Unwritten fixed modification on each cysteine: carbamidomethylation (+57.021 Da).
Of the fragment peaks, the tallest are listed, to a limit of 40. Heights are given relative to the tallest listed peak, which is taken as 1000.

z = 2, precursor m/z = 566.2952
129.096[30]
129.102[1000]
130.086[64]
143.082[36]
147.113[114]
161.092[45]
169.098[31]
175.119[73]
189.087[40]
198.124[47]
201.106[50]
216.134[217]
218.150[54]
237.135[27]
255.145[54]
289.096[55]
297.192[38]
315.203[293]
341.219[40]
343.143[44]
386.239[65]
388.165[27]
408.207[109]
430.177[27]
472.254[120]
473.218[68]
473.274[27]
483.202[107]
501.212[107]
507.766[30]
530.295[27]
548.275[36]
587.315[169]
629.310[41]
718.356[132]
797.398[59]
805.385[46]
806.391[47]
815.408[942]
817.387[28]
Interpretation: TSKPMGGSAPAK
Confidence in the match: 99%
Lower-ranked matches: n/a
Mass error: +0.4 ppm
Intensity explained: 83%
From protein: Cytoskeleton-associated protein 5 (CKAP5, Q14008)
Organism: Homo sapiens
Order not fixed by the main ion series: T1-S2
Annotation: 129.102 = y_1-H2O | 130.086 = y_1-NH3 | 147.113 = y_1 | 161.092 = a_2 | 169.098 = int(AP) | 189.087 = b_2 | 198.124 = int(SK-H2O) | 216.134 = int(SK) | 218.150 = y_2 | 297.192 = y_3-H2O | 315.203 = y_3 | 343.143 = int(PMGG) | 386.239 = y_4 | 408.207 = y_9^2 | 430.177 = int(PMGGS) | 472.254 = y_10^2 | 473.274 = y_5 | 501.212 = int(PMGGSA) | 530.295 = y_6 | 587.315 = y_7 | 718.356 = y_8 | 797.398 = y_9-H2O | 815.408 = y_9 | 817.387 = b_9

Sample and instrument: This one is from Homo sapiens. Peptides were fragmented with HCD.